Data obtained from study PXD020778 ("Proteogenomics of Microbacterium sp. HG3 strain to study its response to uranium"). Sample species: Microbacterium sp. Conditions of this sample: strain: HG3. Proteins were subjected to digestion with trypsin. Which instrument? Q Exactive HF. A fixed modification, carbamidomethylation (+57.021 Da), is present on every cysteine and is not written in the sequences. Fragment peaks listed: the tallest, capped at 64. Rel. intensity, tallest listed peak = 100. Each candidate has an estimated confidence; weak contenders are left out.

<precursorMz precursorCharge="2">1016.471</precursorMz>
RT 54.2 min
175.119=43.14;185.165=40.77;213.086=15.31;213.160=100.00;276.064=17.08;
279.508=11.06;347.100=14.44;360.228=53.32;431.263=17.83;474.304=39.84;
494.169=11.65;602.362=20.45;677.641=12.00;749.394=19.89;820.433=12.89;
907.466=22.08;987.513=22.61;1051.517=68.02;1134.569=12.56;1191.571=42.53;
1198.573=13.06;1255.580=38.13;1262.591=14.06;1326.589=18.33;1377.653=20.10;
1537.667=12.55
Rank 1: IVFACDAGM(+15.99)GSSAM(+15.99)GASVLR (0.99)
PTMs: oxidation on M9 and oxidation on M14 | Chemical formula: C83H138N24O29S3 | Monoisotopic mass: 2030.9224 Da | Intensity explained: 81% | Observed mass: 2030.927 Da | Stretches of unproven order: I1-V2, C5-A7, G8-M9, G10-S11, G15-A16, S17-L19
Peak identities: 175.119 [y1], 185.165 [a2], 213.160 [b2], 276.064 [internal-CD], 347.100 [internal-ACD], 360.228 [b3], 431.263 [b4], 474.304 [y4], 494.169 [internal-FACD], 602.362 [y6], 749.394 [y7], 820.433 [y8], 907.466 [y9], 1051.517 [y11], 1191.571 [y13-CH4SO], 1255.580 [y13], 1537.667 [y16-CH4SO]